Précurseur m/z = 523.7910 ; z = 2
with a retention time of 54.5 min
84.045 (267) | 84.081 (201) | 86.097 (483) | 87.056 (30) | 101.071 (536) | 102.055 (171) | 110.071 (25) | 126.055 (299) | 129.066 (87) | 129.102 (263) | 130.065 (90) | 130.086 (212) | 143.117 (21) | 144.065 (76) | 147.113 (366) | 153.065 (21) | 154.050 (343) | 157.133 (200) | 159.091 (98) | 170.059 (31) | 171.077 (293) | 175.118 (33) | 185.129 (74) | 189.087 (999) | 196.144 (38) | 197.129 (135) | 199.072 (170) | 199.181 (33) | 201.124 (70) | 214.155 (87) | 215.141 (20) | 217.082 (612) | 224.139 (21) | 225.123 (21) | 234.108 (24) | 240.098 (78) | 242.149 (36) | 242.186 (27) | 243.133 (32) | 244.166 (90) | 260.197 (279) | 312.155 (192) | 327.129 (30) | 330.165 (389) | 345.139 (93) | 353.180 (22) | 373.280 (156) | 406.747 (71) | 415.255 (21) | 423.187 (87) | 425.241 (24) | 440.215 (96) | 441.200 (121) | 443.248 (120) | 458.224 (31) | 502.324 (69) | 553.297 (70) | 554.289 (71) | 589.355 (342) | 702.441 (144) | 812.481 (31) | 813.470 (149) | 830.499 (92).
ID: SEQLSELLK
ID confidence: 99%
Elemental formula: C45H79N11O17
Theoretical neutral mass: 1045.5655 Da
Precursor mass error: +1.8 ppm
Order not shown by the fragments: S1-E2
Peak identities:
84.045 (267) imm. E-H2O | 84.081 (201) imm. K-NH3 | 86.097 (483) imm. L/I | 87.056 (30) ? | 101.071 (536) imm. Q | 102.055 (171) imm. E | 110.071 (25) ? | 126.055 (299) ? | 129.066 (87) ? | 129.102 (263) y1-H2O | 130.065 (90) ? | 130.086 (212) y1-NH3 | 143.117 (21) ? | 144.065 (76) ? | 147.113 (366) y1 | 153.065 (21) ? | 154.050 (343) ? | 157.133 (200) ? | 159.091 (98) ? | 170.059 (31) ? | 171.077 (293) ? | 175.118 (33) ? | 185.129 (74) ? | 189.087 (999) a2 | 196.144 (38) ? | 197.129 (135) ? | 199.072 (170) b2-H2O | 199.181 (33) ? | 201.124 (70) internal-LS | 214.155 (87) internal-QL-CO | 215.141 (20) internal-EL-CO | 217.082 (612) b2 | 224.139 (21) ? | 225.123 (21) internal-EL-H2O | 234.108 (24) ? | 240.098 (78) ? | 242.149 (36) internal-QL | 242.186 (27) y2-H2O | 243.133 (32) internal-EL | 244.166 (90) ? | 260.197 (279) y2 | 312.155 (192) internal-LSE-H2O | 327.129 (30) b3-H2O | 330.165 (389) internal-LSE | 345.139 (93) b3 | 353.180 (22) ? | 373.280 (156) y3 | 406.747 (71) y7-H2O^2 | 415.255 (21) ? | 423.187 (87) ? | 425.241 (24) ? | 440.215 (96) b4-H2O | 441.200 (121) b4-NH3 | 443.248 (120) internal-LSEL | 458.224 (31) b4 | 502.324 (69) y4 | 553.297 (70) ? | 554.289 (71) ? | 589.355 (342) y5 | 702.441 (144) y6 | 812.481 (31) y7-H2O | 813.470 (149) y7-NH3 | 830.499 (92) y7.

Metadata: The sample derives from Hyphomicrobium sp. MC8b. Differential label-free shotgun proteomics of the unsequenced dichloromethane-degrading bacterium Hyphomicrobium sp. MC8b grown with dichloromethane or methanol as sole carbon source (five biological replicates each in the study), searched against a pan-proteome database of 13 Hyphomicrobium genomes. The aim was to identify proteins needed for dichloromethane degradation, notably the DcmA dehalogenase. The sample: strain: MC8b; material: cells; medium: mineral minimal medium; time: exponential phase; genome: PRJEB40967. Protease: trypsin. Instrument: Q Exactive HF.